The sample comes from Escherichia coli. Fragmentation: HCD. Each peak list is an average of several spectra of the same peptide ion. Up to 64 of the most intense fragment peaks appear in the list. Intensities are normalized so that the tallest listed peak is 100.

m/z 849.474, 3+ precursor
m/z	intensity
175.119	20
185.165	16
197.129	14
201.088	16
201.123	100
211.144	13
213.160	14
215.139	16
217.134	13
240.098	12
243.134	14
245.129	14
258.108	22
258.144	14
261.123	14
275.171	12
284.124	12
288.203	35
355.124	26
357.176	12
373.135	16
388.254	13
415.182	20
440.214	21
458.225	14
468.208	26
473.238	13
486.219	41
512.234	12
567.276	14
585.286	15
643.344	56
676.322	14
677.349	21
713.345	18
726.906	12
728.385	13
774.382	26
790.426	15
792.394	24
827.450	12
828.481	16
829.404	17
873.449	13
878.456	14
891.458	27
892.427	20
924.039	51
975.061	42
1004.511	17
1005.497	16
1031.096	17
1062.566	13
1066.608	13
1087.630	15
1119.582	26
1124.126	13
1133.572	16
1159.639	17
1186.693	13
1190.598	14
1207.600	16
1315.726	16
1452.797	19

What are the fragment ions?
175.119: y1 +R | 288.203: y2 +L | 677.349: y5 +HHD | 790.426: y6 +L | 1087.630: y9 +IAI | 1186.693: y10 +V | 1315.726: y11 +E | 1452.797: y12 +H | 726.906: y12(2+) | 924.039: y16(2+) | 1031.096: y18(2+) +IT | 1066.608: y19(2+) +A | 1124.126: y20(2+) +D | 1159.639: y21(2+) +A | 415.182: b4 | 486.219: b5 +A | 468.208: b5-H2O | 201.123: a2 | 458.225: a5 | 258.108: int. ADA

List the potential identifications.
DIADAITPALLHEVIAILHHDLR, 99%

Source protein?
4-hydroxythreonine-4-phosphate dehydrogenase (pdxA, P19624), residues 171 to 193.